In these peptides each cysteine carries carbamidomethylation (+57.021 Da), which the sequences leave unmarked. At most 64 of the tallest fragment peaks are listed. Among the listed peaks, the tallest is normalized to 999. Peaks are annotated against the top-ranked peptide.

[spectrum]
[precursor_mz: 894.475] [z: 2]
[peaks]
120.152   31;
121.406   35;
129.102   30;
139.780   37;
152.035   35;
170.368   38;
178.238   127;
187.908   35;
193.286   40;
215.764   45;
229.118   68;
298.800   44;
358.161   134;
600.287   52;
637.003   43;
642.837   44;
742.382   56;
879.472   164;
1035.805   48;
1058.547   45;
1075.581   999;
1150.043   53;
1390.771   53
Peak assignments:
m/z 1075.581: y(10)
m/z 229.118: b(2) +VE
m/z 358.161: b(3) +E
m/z 600.287: b(5) +IE
m/z 1058.547: y(10)-NH3
Rank 1: VEEIEIPVPWGHVAGR [fairly confident]
Modifications: none
Elemental formula: C82H126N22O23
Calculated mass: 1786.9366 Da
Intensity explained: 58%
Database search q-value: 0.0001
Neutral mass: 1786.935 Da
Residues whose order the peaks leave open: V1-E2, I4-E5, P7-R16

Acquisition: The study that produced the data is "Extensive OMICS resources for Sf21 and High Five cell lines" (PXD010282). Organisms in this study: Spodoptera frugiperda and Trichoplusia ni. Digestion of the proteins employed trypsin. Fragment peaks have been charge-reduced to 1+ wherever their charge could be determined.